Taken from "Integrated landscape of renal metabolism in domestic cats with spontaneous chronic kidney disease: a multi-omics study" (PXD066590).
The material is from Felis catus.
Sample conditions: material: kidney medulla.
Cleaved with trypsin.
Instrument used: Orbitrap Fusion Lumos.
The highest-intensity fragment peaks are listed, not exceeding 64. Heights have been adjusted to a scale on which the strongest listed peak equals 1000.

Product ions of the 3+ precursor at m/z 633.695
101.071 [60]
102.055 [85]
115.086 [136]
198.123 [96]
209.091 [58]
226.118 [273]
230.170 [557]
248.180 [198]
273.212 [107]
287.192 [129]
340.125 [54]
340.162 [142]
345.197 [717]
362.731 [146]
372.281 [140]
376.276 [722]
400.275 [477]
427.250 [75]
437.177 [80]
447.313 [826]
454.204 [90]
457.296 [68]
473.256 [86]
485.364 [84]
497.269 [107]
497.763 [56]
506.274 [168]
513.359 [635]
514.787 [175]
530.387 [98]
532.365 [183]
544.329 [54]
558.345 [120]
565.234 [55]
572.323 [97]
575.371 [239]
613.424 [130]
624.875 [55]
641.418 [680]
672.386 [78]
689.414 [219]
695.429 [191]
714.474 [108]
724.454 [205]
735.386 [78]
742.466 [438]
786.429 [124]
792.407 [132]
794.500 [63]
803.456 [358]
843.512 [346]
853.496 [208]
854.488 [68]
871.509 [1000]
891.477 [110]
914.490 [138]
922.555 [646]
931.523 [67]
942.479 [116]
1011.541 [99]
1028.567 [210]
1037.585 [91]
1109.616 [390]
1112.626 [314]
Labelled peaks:
101.071  imm(Q)
102.055  imm(E)
198.123  internal-PQ-CO
226.118  internal-PQ
230.170  tag ion
287.192  b1
340.162  internal-PQN
372.281  a2
376.276  y1
400.275  b2
447.313  y2
454.204  internal-PQNN
485.364  a3
506.274  y7-NH3++
513.359  b3
514.787  y7++
558.345  y3-NH3
575.371  y3
613.424  a4
641.418  b4
672.386  y4-NH3
689.414  y4
714.474  a5
724.454  b5-H2O
742.466  b5
786.429  y5-NH3
803.456  y5
843.512  a6
853.496  b6-H2O
854.488  b6-NH3
871.509  b6
914.490  y6-NH3
931.523  y6
1011.541  y7-NH3
1028.567  y7
Ranked matches:
#1 [TMT6plex]-GLLQTEPQNNQAK[TMT6plex] | very strong
Modifications: a TMT 6/10/11-plex tag on the N-terminus and a TMT 6/10/11-plex tag on K13 | Molecular formula: C76[13C]8H141N21[15N]2O26 | Share of listed intensity explained: 68% | Bond coverage: 12 of 12 | Protein: Fission, mitochondrial 1 (FIS1, A0ABI7W8W4)